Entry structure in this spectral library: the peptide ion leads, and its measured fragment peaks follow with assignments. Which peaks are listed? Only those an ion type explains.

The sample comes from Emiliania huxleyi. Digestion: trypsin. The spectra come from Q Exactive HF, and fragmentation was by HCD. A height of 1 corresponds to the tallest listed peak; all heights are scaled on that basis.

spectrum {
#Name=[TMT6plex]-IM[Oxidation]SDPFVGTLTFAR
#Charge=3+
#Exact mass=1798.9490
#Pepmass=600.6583
M/Z,relative abundance,label
120.081,0.785,immonium F
158.093,0.163,y(1)-17
175.119,0.436,y(1)
229.130,0.113,y(2)-17
230.171,1.000,intact tag
246.156,0.070,y(2)
315.260,0.236,a(1)
343.255,0.524,b(1)
376.198,0.062,y(3)-17
393.225,0.181,y(3)
426.292,0.111,b(2)-64
490.290,0.230,b(2)
494.273,0.358,y(4)
577.322,0.087,b(3)
607.357,0.138,y(5)
628.351,0.654,b(4)-64
674.336,0.086,b(4)-18
692.349,0.695,b(4)
747.417,0.082,y(7)-18
765.426,0.275,y(7)
789.402,0.088,b(5)
846.484,0.074,y(8)-18
864.494,0.062,y(8)
872.473,0.076,b(6)-64
936.469,0.173,b(6)
}
Est. probability: 0.99

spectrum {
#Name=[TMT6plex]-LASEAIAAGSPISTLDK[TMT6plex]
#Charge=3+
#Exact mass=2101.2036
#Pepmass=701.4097
M/Z,relative abundance,label
102.055,0.049,immonium E
230.170,0.665,intact tag
280.166,0.052,SPI-18 internal
298.176,0.048,SPI internal
315.260,0.080,a(1)
343.254,0.122,b(1)
359.250,0.036,y(1)-17
376.276,1.000,y(1)
414.292,0.059,b(2)
491.303,0.197,y(2)
501.323,0.035,b(3)
604.388,0.088,y(3)
630.366,0.199,b(4)
705.436,0.044,y(4)
792.467,0.108,y(5)
814.488,0.090,b(6)
885.524,0.079,b(7)
956.561,0.033,b(8)
}
Est. probability: 0.99

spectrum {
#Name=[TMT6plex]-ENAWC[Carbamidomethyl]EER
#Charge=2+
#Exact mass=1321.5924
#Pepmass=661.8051
M/Z,relative abundance,label
102.055,0.038,immonium E
112.087,0.079,immonium R-17
133.043,0.070,immonium C(cam)
157.109,0.045,y(1)-18
158.093,0.231,y(1)-17
159.092,0.251,immonium W
175.119,0.709,y(1)
230.170,1.000,intact tag
262.086,0.032,C[Carbamidomethyl]E-28 internal
286.151,0.044,y(2)-18
287.135,0.083,y(2)-17
290.081,0.070,C[Carbamidomethyl]E internal
304.162,0.454,y(2)
331.218,0.216,a(1)
359.213,0.291,b(1)
372.167,0.034,NAW internal
419.123,0.045,C[Carbamidomethyl]EE internal
433.205,0.031,y(3)
445.261,0.065,a(2)
473.256,0.279,b(2)
516.298,0.219,a(3)
544.293,0.450,b(3)
576.208,0.031,y(4)-17
593.235,0.035,y(4)
702.377,0.081,a(4)
730.372,0.113,b(4)
862.408,0.049,a(5)
890.404,0.058,b(5)
964.395,0.076,y(7)
1019.445,0.052,b(6)
}
Est. probability: 0.99

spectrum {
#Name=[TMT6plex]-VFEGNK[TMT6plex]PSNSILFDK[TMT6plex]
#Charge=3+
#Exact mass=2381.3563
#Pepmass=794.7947
M/Z,relative abundance,label
120.081,0.041,immonium F
185.092,0.013,PS internal
230.170,1.000,intact tag
301.244,0.150,a(1)
329.239,0.174,b(1)
359.250,0.014,y(1)-17
376.276,0.450,y(1)
448.313,0.015,a(2)
476.307,0.055,b(2)
491.303,0.050,y(2)
567.340,0.048,b(6)^2
577.355,0.026,a(3)
605.350,0.065,b(3)
638.371,0.072,y(3)
659.381,0.011,b(8)^2
662.371,0.013,b(4)
716.404,0.020,b(9)^2
751.455,0.043,y(4)
759.920,0.023,b(10)^2
776.414,0.020,b(5)
864.539,0.014,y(5)
873.004,0.014,b(12)^2
889.514,0.011,y(12)^2
951.571,0.014,y(6)
1004.052,0.015,b(14)^2
1027.568,0.013,y(14)^2
1249.697,0.023,y(9)
}
Est. probability: 0.99

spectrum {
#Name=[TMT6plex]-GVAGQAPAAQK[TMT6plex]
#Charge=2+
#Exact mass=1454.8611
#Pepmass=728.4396
M/Z,relative abundance,label
101.071,0.018,immonium Q
141.102,0.036,AP-28 internal
169.097,0.078,AP internal
186.088,0.020,GQ internal
230.170,1.000,intact tag
240.134,0.069,APA internal
257.124,0.019,AGQ internal
259.197,0.125,a(1)
287.192,0.522,b(1)
311.171,0.019,APAA internal
358.265,0.476,a(2)
359.250,0.019,y(1)-17
368.193,0.045,QAPA internal
376.276,0.416,y(1)
386.260,0.498,b(2)
429.302,0.068,a(3)
457.297,0.257,b(3)
486.324,0.052,y(2)-18
487.308,0.062,y(2)-17
504.335,0.171,y(2)
514.319,0.192,b(4)
575.372,0.205,y(3)
614.383,0.214,a(5)
642.378,0.558,b(5)
646.408,0.063,y(4)
685.420,0.073,a(6)
713.415,0.229,b(6)
726.434,0.018,y(5)-17
743.462,0.357,y(5)
814.499,0.104,y(6)
853.509,0.021,a(8)
881.504,0.067,b(8)
924.546,0.026,a(9)
952.542,0.058,b(9)
999.579,0.072,y(8)
1070.617,0.060,y(9)
1080.602,0.030,b(10)
}
Est. probability: 0.99